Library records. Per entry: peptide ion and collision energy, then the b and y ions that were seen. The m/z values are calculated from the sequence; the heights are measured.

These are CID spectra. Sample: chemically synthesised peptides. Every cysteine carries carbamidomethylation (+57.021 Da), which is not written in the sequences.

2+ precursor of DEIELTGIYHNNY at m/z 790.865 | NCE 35
245.077 8 b2
296.124 3 y2
358.161 15 b3
410.167 7 y3
440.701 2 y7++
487.203 22 b4
547.226 31 y4
586.285 4 b10++
600.288 25 b5
612.288 3 y10++
643.307 8 b11++
668.830 18 y11++
700.328 83 b12++
701.335 62 b6
710.289 100 y5
733.352 4 y12++
758.357 25 b7
823.373 21 y6
871.441 62 b8
880.395 96 y7
981.442 75 y8
1034.504 22 b9
1094.526 32 y9
1171.563 18 b10
1223.569 25 y10
1285.606 8 b11
1336.653 3 y11
1399.649 3 b12

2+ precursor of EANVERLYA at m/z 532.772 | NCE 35
201.087 6 b2
253.118 37 y2
315.130 5 b3
366.202 5 y3
406.717 3 b7++
414.198 12 b4
432.732 8 y7++
468.251 8 y8++
488.248 100 b8++
522.303 18 y4
543.241 2 b5
651.346 45 y5
699.342 5 b6
750.414 9 y6
812.426 37 b7
864.457 12 y7
935.495 2 y8
975.489 3 b8

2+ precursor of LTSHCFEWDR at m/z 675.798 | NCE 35
215.139 2 b2
290.146 5 y2
302.171 2 b3
373.668 3 b6++
376.672 1 y5++
439.230 10 b4
456.687 3 y6++
476.225 28 y3
525.217 81 y7++
568.733 100 y8++
599.261 12 b5
605.268 17 y4
619.256 31 y9++
746.329 7 b6
752.336 39 y5
875.372 18 b7
912.367 75 y6
1049.426 14 y7
1061.451 5 b8
1136.458 21 y8
1176.478 20 b9

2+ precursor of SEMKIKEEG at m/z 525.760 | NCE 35
205.082 2 y2
217.082 30 b2
334.124 3 y3
348.122 6 b3
352.203 3 y6++
359.202 1 b6++
417.723 100 y7++
423.723 5 b7++
462.219 26 y4
476.217 9 b4
482.244 6 y8++
488.244 28 b8++
575.304 35 y5
589.301 20 b5
703.398 28 y6
717.396 8 b6
834.439 42 y7
846.439 10 b7

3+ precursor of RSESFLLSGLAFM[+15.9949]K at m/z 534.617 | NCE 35
294.148 7 y2
304.145 2 b5++
313.173 5 y5++
341.683 6 y6++
360.687 22 b6++
373.183 2 b3
385.199 51 y7++
417.229 100 b7++
441.217 90 y3
460.215 2 b4
460.745 95 b8++
489.256 19 b9++
498.283 5 y9++
512.254 77 y4
545.798 46 b10++
571.818 2 y10++
581.317 62 b11++
607.283 27 b5
625.338 33 y5
654.851 13 b12++
682.359 69 y6
720.367 76 b6
728.369 63 b13++
769.391 74 y7
833.452 31 b7
882.475 15 y8
920.484 4 b8
977.505 20 b9

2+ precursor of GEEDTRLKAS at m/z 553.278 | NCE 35
187.071 21 b2
305.182 3 y3
338.211 13 y6++
395.725 10 y7++
431.141 18 b4
460.246 41 y8++
465.238 21 b8++
500.757 100 b9++
524.767 18 y9++
532.189 8 b5
574.367 5 y5
675.415 18 y6
688.290 21 b6
790.442 10 y7
801.374 44 b7
919.484 15 y8
929.469 28 b8

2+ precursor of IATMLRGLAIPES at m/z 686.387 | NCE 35
332.145 51 y3
445.229 8 y4
516.266 2 y5
520.818 2 b10++
543.802 1 y10++
569.344 5 b11++
594.326 1 y11++
629.350 3 y6
633.866 12 b12++
856.507 6 b8
927.544 11 b9
1040.629 100 b10

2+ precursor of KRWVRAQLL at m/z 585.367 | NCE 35
245.186 7 y2
285.203 8 b2
285.679 3 b4++
300.695 3 y5++
363.730 7 b5++
373.245 1 y3
399.248 7 b6++
443.269 3 y7++
444.282 3 y4
463.278 21 b7++
471.283 3 b3
519.820 100 b8++
521.319 31 y8++
570.351 6 b4
600.383 4 y5
699.451 8 y6
726.452 3 b5
797.489 3 b6
885.531 44 y7
925.548 3 b7
1041.632 17 y8

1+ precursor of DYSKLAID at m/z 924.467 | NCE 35
366.130 2 b3
494.225 4 b4
559.345 2 y5
607.309 18 b5
646.377 4 y6
678.346 37 b6
791.430 100 b7
809.440 11 y7

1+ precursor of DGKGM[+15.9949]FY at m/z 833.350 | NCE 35
301.151 5 b3
329.150 11 y2
358.172 7 b4
476.185 5 y3
505.208 37 b5
533.206 6 y4
652.276 100 b6
661.301 24 y5
718.323 81 y6

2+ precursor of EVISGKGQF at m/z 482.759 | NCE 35
166.086 50 y1
229.118 21 b2
240.134 5 y4++
268.645 2 y5++
294.145 11 y2
312.161 4 y6++
336.190 3 b7++
342.202 13 b3
351.166 11 y3
368.703 61 y7++
400.219 32 b8++
418.237 8 y8++
429.234 12 b4
536.283 50 y5
614.351 4 b6
623.315 100 y6
671.372 9 b7
736.399 43 y7
799.431 30 b8
835.467 18 y8

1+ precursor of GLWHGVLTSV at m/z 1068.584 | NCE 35
494.251 18 b4
551.273 19 b5
575.340 2 y6
650.341 82 b6
712.399 37 y7
763.425 100 b7
864.473 49 b8
898.478 19 y8
951.505 39 b9

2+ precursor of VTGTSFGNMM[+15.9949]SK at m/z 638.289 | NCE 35
201.123 10 b2
234.145 9 y2
258.145 2 b3
342.146 1 y6++
359.193 13 b4
381.180 18 y3
446.225 10 b5
459.196 7 y8++
509.720 3 y9++
512.221 17 y4
538.231 39 y10++
588.755 45 y11++
593.293 17 b6
626.264 17 y5
650.314 2 b7
683.285 100 y6
764.357 5 b8
830.354 72 y7
895.398 4 b9
917.386 68 y8
1018.433 11 y9
1042.433 5 b10
1075.455 67 y10
1129.465 5 b11
1176.502 3 y11

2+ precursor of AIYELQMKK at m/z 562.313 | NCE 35
185.128 5 b2
275.208 4 y2
348.192 4 b3
388.720 2 y6++
406.248 8 y3
470.252 100 y7++
477.234 7 b4
526.794 12 y8++
534.307 10 y4
590.318 4 b5
647.391 21 y5
718.377 4 b6
776.433 22 y6
849.417 9 b7
939.497 68 y7
977.512 3 b8